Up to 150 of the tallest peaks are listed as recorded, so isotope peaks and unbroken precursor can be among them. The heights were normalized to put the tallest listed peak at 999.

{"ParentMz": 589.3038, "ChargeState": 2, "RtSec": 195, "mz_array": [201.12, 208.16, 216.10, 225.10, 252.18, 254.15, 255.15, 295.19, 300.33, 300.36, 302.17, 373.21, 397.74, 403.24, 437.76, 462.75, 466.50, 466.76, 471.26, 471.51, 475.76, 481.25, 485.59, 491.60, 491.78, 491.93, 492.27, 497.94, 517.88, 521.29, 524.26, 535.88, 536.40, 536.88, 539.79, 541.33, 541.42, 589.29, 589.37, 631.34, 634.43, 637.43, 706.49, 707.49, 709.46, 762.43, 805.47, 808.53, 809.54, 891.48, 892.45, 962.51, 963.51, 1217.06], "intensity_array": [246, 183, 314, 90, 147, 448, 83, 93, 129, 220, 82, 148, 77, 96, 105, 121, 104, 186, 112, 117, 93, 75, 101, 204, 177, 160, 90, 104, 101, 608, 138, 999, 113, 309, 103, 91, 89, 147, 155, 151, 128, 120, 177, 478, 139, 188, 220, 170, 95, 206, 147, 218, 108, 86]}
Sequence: NTAELQPESGK[Label:2H(4)] [high, 99%]
Calculated monoisotopic mass: 1176.5924 Da | Bonds covered: 6 of 10 | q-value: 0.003 | Protein match: Protein phosphatase 1G (PPM1G, O15355) | Residues: 509-519 | Organism: Homo sapiens | Measured neutral mass: 1176.593 Da | Order taken from the database: N1-T2, L5-Q6, P7-E8, G10-K11
Fragment annotation:
y5: 521.29
b2: 216.10
y9: 962.51
y8: 891.48
y7: 762.43
y2: 208.16
y6-H2O: 631.34
y7-NH3++: 373.21
y9 iso1: 963.51
y3: 295.19

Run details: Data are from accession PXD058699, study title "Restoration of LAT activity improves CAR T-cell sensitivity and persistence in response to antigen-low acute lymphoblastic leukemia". The specimen is from Homo sapiens. The proteins were cleaved with trypsin. The instrument was Q Exactive HF-X, and the fragmentation method was HCD.